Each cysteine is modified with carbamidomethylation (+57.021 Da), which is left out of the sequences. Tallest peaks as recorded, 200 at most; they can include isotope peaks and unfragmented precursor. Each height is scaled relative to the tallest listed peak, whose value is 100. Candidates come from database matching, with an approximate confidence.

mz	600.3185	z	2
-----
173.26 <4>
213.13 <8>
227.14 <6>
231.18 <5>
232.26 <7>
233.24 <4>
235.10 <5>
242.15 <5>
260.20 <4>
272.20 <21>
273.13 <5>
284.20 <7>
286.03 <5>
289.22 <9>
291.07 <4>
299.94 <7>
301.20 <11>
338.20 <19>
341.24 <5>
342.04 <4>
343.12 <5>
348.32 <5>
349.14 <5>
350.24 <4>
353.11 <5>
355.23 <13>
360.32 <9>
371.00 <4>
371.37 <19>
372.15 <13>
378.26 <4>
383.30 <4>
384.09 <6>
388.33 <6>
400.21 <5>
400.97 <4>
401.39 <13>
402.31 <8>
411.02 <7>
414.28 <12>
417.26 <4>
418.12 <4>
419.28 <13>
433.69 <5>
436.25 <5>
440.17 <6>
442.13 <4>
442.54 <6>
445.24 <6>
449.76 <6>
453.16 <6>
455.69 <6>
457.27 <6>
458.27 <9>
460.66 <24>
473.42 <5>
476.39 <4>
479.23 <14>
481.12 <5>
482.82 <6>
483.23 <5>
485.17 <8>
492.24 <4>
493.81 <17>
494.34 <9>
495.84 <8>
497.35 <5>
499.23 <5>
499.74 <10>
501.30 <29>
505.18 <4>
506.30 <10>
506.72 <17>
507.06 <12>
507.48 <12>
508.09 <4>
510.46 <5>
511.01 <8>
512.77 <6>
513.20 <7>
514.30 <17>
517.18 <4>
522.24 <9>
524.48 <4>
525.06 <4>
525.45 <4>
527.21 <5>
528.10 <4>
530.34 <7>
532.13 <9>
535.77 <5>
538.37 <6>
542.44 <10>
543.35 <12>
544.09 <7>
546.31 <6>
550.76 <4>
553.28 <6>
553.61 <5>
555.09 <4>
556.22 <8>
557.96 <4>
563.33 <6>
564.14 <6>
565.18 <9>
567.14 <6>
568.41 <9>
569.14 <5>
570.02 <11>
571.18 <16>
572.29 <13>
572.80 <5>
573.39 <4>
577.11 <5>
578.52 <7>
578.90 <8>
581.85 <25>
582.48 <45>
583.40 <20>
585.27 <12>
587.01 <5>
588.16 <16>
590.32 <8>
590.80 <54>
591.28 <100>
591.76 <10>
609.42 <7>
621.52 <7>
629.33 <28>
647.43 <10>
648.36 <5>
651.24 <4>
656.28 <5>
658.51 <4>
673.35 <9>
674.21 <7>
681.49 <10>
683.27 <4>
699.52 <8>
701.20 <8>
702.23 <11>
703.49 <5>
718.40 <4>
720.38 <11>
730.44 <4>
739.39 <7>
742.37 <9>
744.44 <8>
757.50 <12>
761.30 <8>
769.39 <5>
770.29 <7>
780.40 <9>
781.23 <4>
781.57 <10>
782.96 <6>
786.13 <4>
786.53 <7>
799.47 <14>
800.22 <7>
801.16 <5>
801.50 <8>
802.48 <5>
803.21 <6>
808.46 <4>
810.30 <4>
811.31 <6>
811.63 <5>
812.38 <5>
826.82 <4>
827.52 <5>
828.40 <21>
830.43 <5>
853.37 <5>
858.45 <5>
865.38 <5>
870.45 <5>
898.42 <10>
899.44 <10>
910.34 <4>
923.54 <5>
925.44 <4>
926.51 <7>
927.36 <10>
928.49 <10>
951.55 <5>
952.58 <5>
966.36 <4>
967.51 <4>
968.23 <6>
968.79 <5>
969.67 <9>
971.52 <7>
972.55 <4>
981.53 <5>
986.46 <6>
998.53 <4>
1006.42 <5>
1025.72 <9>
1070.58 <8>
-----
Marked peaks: prec-H2O(2+) 591.28; y5 501.30; y6 629.33; b3 272.20; y10(2+) 514.30; y8 799.47; y4 414.28; y9 928.49; y7 742.37; b5 458.27; b6-H2O 553.28; b8-NH3 769.39
Plausible peptides:
#1 TAVEGLQSPAAR: confident
PTMs: none; Monoisotopic mass: 1198.6306 Da; Mass error: -6.8 ppm; Bonds covered: 7 of 11; From protein: Auxin transport protein BIG (AB1Y20_008718, A0AB34IRA4); Protein positions: 4935-4946; Precursor neutral mass: 1198.622 Da; Order not shown by the fragments: T1-A2, P9-R12

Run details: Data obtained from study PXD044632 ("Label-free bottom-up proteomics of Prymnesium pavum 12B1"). The origin of the sample is Prymnesium parvum. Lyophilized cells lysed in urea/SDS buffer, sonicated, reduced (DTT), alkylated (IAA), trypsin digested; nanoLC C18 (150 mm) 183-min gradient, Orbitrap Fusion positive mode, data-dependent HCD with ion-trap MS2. Sample conditions: strain: 12B1; material: lyophilized cell pellet; extract: tryptic peptides (urea/SDS lysate). The digestion used trypsin. The instrument was Orbitrap Fusion, and the fragmentation method was CID. MS2 resolution: low (0.5 m/z tolerance).